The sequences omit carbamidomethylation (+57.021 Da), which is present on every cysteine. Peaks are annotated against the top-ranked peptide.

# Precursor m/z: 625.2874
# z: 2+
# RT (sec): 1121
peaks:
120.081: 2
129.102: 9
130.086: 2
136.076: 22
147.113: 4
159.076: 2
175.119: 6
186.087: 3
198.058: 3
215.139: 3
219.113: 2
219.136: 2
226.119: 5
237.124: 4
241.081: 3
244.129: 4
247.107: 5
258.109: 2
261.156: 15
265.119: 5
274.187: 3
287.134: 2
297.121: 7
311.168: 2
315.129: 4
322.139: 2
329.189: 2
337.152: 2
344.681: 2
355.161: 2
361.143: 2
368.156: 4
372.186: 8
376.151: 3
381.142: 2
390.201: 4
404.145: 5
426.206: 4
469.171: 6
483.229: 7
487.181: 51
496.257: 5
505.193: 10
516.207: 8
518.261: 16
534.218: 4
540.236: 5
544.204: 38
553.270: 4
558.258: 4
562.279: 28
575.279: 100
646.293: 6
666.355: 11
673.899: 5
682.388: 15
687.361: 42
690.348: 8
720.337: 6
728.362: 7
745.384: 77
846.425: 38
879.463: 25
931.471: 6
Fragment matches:
m/z 147.113: y1 +K
m/z 261.156: y2 +N
m/z 390.201: y3 +E
m/z 518.261: y5 +GA
m/z 575.279: y6 +G
m/z 344.681: y7(2+) +L
m/z 745.384: y8 +G
m/z 846.425: y9 +T
m/z 241.081: b2 +(pyro)-QE
m/z 404.145: b3 +Y
m/z 505.193: b4 +T
m/z 129.102: y1-H2O
m/z 130.086: y1-NH3
m/z 244.129: y2-NH3
m/z 372.186: y3-H2O
m/z 558.258: y6-NH3
m/z 728.362: y8-NH3
m/z 487.181: b4-H2O
m/z 544.204: b5-H2O
m/z 376.151: a3
m/z 159.076: int(TG)
m/z 186.087: int(GGA)
m/z 237.124: int(YT-CO)
m/z 247.107: int(YT-H2O)
m/z 258.109: int(GAE)
m/z 265.119: int(YT)
m/z 297.121: int(AEN-H2O)
m/z 315.129: int(AEN)
m/z 322.139: int(YTG)
m/z 136.076: Y immonium
Top hit: (pyro)-QEYTGLGGAENK
Assignment confidence: 0.99
Mods: cyclisation to pyroglutamate on the N-terminus
Molecular formula: C53H80N14O21
Precursor mass error: -1.6 ppm
Bonds covered: 9 of 11
Observed mass: 1248.560 Da

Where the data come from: Derived from Chlamydomonas reinhardtii. Recorded for this sample: material: cells, membrane-enriched pellet; treatment: UV-B; time: 16 h; medium: High Salt Medium. Proteins were proteolysed with trypsin. Instrument of acquisition: Q Exactive HF.